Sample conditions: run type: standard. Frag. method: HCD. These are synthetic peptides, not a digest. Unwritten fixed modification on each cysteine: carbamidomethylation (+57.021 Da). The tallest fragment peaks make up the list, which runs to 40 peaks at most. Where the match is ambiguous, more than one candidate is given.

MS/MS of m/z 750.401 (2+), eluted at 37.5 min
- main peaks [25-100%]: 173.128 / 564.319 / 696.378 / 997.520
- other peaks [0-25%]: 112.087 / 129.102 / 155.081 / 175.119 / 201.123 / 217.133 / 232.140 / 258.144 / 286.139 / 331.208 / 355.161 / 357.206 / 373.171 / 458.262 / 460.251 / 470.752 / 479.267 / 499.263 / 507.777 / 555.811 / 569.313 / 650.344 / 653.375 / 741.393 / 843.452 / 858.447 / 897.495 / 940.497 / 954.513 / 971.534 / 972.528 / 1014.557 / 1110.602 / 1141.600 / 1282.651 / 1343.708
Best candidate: SLGDLGPFPREVGR (99%)
Mods: none
Calculated mass: 1498.7892 Da
Share of listed intensity explained: 85%
Precursor neutral mass: 1498.787 Da
Residues whose order the peaks leave open: S1-L2, P7-R10
Interpreted peaks: R-NH3 immonium at 112.09, int GP at 155.08, a2 at 173.13, y1 at 175.12, b2 at 201.12, y2 at 232.14, b3 at 258.14, int LGD at 286.14, y3 at 331.21, b4-H2O at 355.16, b4 at 373.17, y4 at 460.25, y8-NH3^2 at 470.75, y8^2 at 479.27, y9-NH3^2 at 499.26, y9^2 at 507.78, y10-NH3^2 at 555.81, y10^2 at 564.32, y12^2 at 650.34, y6-NH3 at 696.38, parent-H2O^2 at 741.39, y7-NH3 at 843.45, y8-NH3 at 940.50, y9-NH3 at 997.52, y10-NH3 at 1110.60, y12-NH3 at 1282.65